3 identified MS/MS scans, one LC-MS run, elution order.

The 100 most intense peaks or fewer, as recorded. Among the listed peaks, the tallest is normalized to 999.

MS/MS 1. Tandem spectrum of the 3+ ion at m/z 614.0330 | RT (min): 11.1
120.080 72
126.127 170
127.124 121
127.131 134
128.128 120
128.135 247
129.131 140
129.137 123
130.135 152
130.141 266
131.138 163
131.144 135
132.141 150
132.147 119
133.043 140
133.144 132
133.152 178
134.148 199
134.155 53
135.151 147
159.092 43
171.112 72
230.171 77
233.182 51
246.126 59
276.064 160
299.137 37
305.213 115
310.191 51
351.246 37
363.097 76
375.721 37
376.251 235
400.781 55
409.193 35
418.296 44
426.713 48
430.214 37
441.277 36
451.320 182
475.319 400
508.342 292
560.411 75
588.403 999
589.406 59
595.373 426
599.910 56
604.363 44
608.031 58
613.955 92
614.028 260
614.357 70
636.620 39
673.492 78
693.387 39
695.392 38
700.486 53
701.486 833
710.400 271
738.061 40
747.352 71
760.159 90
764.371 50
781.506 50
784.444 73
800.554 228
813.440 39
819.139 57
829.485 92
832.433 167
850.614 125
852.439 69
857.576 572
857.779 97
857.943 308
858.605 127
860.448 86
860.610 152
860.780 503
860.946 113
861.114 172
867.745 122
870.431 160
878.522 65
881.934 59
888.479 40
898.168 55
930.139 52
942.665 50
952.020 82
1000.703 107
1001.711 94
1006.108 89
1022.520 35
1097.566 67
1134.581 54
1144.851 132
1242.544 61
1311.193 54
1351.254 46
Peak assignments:
- 451.320: y_1
- 508.342: y_2
- 595.373: y_3
- 710.400: y_4
- 870.431: y_5
- 376.251: b_1
- 475.319: b_2
- 588.403: b_3
- 701.486: b_4
- 800.554: b_5
- 857.576: b_6
- 426.713: y_5-H2O^2
- 1022.520: y_7-H2O
- 560.411: a_3
- 673.492: a_4
- 608.031: prec-H2O^3
- 614.028: prec^3
- 171.112: internal-GL
- 276.064: internal-C(+57.02)D
- 363.097: internal-C(+57.02)DS
- 430.214: internal-VGLC(+57.02)
- 133.043: imm(C(cam))
- 305.213: whole tag
- 126.127: tag reporter
- 127.124: tag reporter
- 127.131: tag reporter
- 128.128: tag reporter
- 128.135: tag reporter
- 129.131: tag reporter
- 129.137: tag reporter
- 130.135: tag reporter
- 130.141: tag reporter
- 131.138: tag reporter
- 131.144: tag reporter
- 132.141: tag reporter
- 132.147: tag reporter
- 133.144: tag reporter
- 133.152: tag reporter
- 134.148: tag reporter
- 134.155: tag reporter
- 135.151: tag reporter
- 589.406: b_3 M+1
- 614.357: prec^3 M+1
Candidate sequences:
- (+304.21)-AVLLVGLC(+57.02)DSGK(+304.21) (0.99)
Elemental formula: C69[13C]14H144N16[15N]4O23S
Mass error: -0.7 ppm
Intensity explained: 65%
Backbone bonds with an ion: 11 of 11
Observed mass: 1839.077 Da
Order taken from the database: none

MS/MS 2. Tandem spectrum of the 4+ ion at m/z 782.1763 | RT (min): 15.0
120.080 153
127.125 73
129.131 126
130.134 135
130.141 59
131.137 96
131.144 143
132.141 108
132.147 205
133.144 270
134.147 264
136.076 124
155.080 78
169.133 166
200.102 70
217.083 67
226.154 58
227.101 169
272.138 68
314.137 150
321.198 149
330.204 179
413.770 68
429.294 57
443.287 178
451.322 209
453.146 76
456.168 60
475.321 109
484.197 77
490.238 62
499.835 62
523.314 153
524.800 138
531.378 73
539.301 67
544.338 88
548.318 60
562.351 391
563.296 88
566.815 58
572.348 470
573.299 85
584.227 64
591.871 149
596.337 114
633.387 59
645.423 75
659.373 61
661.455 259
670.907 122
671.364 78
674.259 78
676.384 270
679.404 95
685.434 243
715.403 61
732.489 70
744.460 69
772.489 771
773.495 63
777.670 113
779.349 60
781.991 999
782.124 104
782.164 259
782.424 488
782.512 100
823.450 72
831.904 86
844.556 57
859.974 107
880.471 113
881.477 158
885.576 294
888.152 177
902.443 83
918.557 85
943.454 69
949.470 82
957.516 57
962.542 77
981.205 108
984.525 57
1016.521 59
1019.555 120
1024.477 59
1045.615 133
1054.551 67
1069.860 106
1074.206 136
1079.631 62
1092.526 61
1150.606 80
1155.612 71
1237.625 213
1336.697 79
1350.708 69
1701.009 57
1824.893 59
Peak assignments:
- 572.348: y_5
- 685.434: y_6
- 962.542: y_8
- 1019.555: y_9
- 1150.606: y_10
- 1237.625: y_11
- 1350.708: y_12
- 1824.893: y_17
- 475.321: b_2
- 562.351: b_3
- 772.489: b_5
- 885.576: b_6
- 272.138: y_2-NH3
- 544.338: b_3-H2O
- 777.670: prec-H2O^4
- 136.076: imm(Y)
- 127.125: tag reporter
- 129.131: tag reporter
- 130.134: tag reporter
- 130.141: tag reporter
- 131.137: tag reporter
- 131.144: tag reporter
- 132.141: tag reporter
- 132.147: tag reporter
- 133.144: tag reporter
- 134.147: tag reporter
- 773.495: b_5 M+1
Candidate sequences:
- (+304.21)-AVSPLLLTTTNSSEGLSMGNYIGLINR (0.99)
Elemental formula: C130[13C]7H230N34[15N]2O44S
Mass error: -0.1 ppm
Intensity explained: 36%
Backbone bonds with an ion: 12 of 26
Observed mass: 3124.676 Da
Order taken from the database: A1-V2, P4-L5, L7-T10, N11-G15, N20-Y21, G23-R27

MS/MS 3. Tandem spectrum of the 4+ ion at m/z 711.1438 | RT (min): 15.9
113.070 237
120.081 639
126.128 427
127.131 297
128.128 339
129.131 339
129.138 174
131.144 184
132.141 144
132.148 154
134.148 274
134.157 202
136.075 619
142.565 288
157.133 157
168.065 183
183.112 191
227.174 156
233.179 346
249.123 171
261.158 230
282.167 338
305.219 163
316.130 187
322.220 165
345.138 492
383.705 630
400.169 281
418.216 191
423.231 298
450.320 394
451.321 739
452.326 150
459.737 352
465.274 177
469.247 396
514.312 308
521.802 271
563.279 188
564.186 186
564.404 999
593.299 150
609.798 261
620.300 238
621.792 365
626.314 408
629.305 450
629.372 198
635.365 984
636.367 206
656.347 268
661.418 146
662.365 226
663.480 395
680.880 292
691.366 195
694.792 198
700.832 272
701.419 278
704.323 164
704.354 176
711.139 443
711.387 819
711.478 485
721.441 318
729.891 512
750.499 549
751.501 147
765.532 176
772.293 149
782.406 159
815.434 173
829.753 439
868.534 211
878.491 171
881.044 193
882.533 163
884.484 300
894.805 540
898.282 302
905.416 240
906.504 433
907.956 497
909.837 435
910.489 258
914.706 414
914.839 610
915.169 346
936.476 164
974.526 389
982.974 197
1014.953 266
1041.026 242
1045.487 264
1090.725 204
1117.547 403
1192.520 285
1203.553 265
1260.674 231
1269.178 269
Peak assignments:
- 451.321: y_1
- 564.404: y_2
- 663.480: y_3
- 750.499: y_4
- 1090.725: y_7
- 635.365: b_4
- 1117.547: b_8
- 936.476: b_7-H2O
- 711.139: prec^4
- 345.138: internal-TDQ
- 120.081: imm(F)
- 136.075: imm(Y)
- 126.128: tag reporter
- 127.131: tag reporter
- 128.128: tag reporter
- 129.131: tag reporter
- 129.138: tag reporter
- 131.144: tag reporter
- 132.141: tag reporter
- 132.148: tag reporter
- 134.148: tag reporter
- 134.157: tag reporter
- 452.326: y_1 M+1
- 636.367: b_4 M+1
- 711.387: prec^4 M+1
- 751.501: y_4 M+1
Candidate sequences:
- (+304.21)-STAAMSTYTGIFTDQVLSVLK(+304.21) (0.90)
Elemental formula: C115[13C]14H211N25[15N]4O39S
Mass error: -1.0 ppm
Intensity explained: 34%
Backbone bonds with an ion: 7 of 20
Observed mass: 2840.546 Da
Order taken from the database: S1-A4, M5-Y8, T9-D14, Q15-L17

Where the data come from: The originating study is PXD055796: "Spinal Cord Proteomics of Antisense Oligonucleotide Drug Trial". Biological source: Homo sapiens. Experimental condition: run type: fraction series; material: spinal cord tissue; extract: high-pH reversed-phase peptide fraction; fraction: 28. The enzyme used for digestion was trypsin. Instrument: Orbitrap Astral (fragmentation by HCD).